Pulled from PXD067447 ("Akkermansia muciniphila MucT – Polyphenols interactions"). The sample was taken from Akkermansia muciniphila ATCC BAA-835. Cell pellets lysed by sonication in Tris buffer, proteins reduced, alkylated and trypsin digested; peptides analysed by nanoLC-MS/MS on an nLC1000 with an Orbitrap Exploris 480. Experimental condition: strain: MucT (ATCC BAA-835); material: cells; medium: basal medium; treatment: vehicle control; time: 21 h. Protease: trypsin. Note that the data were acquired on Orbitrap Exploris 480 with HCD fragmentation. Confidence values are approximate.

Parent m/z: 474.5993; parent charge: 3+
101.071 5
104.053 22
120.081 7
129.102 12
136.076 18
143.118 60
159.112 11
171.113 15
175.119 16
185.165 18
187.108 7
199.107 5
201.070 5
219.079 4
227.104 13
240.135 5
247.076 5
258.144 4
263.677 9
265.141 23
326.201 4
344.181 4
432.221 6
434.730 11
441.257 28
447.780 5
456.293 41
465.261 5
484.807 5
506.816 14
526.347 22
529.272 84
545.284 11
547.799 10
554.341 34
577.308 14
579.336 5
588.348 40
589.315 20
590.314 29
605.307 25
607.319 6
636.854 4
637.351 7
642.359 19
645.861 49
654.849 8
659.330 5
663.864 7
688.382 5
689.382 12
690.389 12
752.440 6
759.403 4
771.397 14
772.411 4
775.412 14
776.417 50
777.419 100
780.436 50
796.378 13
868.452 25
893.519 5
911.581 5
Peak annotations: y1 +R 175.119; y3 +QE 432.221; y4 +P 529.272; y4^2 265.141; y5 +L 642.359; y6 +E 771.397; y7 +P 868.452; y7^2 434.730; b4 441.257; b5 +I 554.341; b6^2 +P 326.201; b7 +E 780.436; b8 +L 893.519; b2-NH3^2 120.081; a5 526.347; a7 752.440; Q immonium 101.071
Sequences that fit: {"VRGQIPELPQER": "99%"}
Mods: none; Formula: C61H104N20O19; Mass error: -1.8 ppm; Share of listed intensity explained: 33%; Source protein: Aspartyl/glutamyl-tRNA(Asn/Gln) amidotransferase subunit B (gatB, B2UMA7); Residues: 301-312; Measured neutral mass: 1420.776 Da; Order not fixed by the main ion series: V1-Q4, Q10-E11